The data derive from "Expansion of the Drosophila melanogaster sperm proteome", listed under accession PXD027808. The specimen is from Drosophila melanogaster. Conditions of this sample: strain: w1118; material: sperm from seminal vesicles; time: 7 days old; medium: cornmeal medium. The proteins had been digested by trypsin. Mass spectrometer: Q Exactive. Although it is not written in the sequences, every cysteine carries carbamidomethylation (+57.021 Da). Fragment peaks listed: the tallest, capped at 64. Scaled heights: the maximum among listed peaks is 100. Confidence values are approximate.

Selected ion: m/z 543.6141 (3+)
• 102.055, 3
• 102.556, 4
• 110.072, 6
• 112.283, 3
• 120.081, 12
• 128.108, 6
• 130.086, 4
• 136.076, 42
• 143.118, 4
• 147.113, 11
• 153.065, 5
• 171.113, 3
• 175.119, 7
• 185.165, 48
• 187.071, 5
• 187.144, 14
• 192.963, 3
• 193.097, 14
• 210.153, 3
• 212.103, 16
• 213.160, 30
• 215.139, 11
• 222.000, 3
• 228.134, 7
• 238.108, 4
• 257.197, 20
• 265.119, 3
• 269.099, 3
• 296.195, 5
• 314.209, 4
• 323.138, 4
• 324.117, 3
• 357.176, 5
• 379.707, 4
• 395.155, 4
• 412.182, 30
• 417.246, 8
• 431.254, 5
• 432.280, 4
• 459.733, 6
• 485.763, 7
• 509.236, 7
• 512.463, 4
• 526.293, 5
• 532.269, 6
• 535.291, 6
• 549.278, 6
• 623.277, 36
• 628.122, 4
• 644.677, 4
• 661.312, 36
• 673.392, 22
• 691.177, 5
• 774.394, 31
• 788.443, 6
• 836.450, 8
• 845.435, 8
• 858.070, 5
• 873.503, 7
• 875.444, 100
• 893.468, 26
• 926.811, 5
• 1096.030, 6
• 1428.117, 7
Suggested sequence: NPEAPNIGYELNVAK (high, 99%)
Mods: none
Elemental formula: C72H113N19O24
Monoisotopic mass: 1627.8206 Da
Error: -0.1 ppm
Share of listed intensity explained: 30%
Cleavages seen: 8 of 14
From protein: GH13165p (Rsph4a, Q9W1D3)
Protein positions: 74-88
Precursor neutral mass: 1627.820 Da
Stretches of unproven order: N1-P2, E3-A4, E10-A14
Fragment ions:
• 102.055, 3 "E immonium"
• 102.556, 4 "?"
• 110.072, 6 "?"
• 112.283, 3 "?"
• 120.081, 12 "?"
• 128.108, 6 "?"
• 130.086, 4 "y1-NH3"
• 136.076, 42 "Y immonium"
• 143.118, 4 "?"
• 147.113, 11 "y1"
• 153.065, 5 "?"
• 171.113, 3 "?"
• 175.119, 7 "?"
• 185.165, 48 "?"
• 187.071, 5 "?"
• 187.144, 14 "?"
• 192.963, 3 "?"
• 193.097, 14 "?"
• 210.153, 3 "?"
• 212.103, 16 "b2"
• 213.160, 30 "?"
• 215.139, 11 "?"
• 222.000, 3 "?"
• 228.134, 7 "?"
• 238.108, 4 "?"
• 257.197, 20 "?"
• 265.119, 3 "?"
• 269.099, 3 "?"
• 296.195, 5 "?"
• 314.209, 4 "?"
• 323.138, 4 "b3-H2O"
• 324.117, 3 "b3-NH3"
• 357.176, 5 "internal ELN"
• 379.707, 4 "?"
• 395.155, 4 "b4-NH3"
• 412.182, 30 "b4"
• 417.246, 8 "?"
• 431.254, 5 "?"
• 432.280, 4 "?"
• 459.733, 6 "?"
• 485.763, 7 "?"
• 509.236, 7 "b5"
• 512.463, 4 "?"
• 526.293, 5 "?"
• 532.269, 6 "?"
• 535.291, 6 "?"
• 549.278, 6 "?"
• 623.277, 36 "b6"
• 628.122, 4 "?"
• 644.677, 4 "?"
• 661.312, 36 "?"
• 673.392, 22 "y6"
• 691.177, 5 "?"
• 774.394, 31 "?"
• 788.443, 6 "?"
• 836.450, 8 "y7"
• 845.435, 8 "?"
• 858.070, 5 "?"
• 873.503, 7 "?"
• 875.444, 100 "?"
• 893.468, 26 "y8"
• 926.811, 5 "?"
• 1096.030, 6 "?"
• 1428.117, 7 "?"